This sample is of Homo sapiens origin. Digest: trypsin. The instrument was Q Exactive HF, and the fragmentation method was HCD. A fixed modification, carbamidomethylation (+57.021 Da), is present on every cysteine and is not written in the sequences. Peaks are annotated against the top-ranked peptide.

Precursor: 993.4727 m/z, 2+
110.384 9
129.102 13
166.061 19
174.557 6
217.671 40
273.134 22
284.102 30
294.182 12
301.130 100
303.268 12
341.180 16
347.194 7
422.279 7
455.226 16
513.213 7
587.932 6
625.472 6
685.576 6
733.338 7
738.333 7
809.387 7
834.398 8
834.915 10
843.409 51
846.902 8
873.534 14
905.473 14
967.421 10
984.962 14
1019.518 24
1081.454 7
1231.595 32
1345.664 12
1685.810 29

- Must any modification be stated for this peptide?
  No, there is none to report.

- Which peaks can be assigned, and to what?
  294.182 y2, 422.279 y3, 905.473 y8, 1019.518 y9, 1231.595 y11, 1685.810 y15, 843.409 y15++, 301.130 b2, 513.213 b4, 967.421 b8, 1081.454 b9, 129.102 y1-H2O, 738.333 b6-NH3, 834.398 b7-H2O, 273.134 a2, 984.962 precursor-NH3++, 341.180 internal PDK, 455.226 internal PDKN

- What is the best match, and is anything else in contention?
  YHPDKNPDNPEAADKFK
Conf.: confident, 99%
Next best: none close

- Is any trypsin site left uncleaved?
  2, namely after K5 and K15.

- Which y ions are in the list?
  y2, y3, y8, y9, y11 and y15.

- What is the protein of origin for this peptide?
  DnaJ homolog subfamily C member 5 (DNAJC5, Q9H3Z4), residues 42 to 58.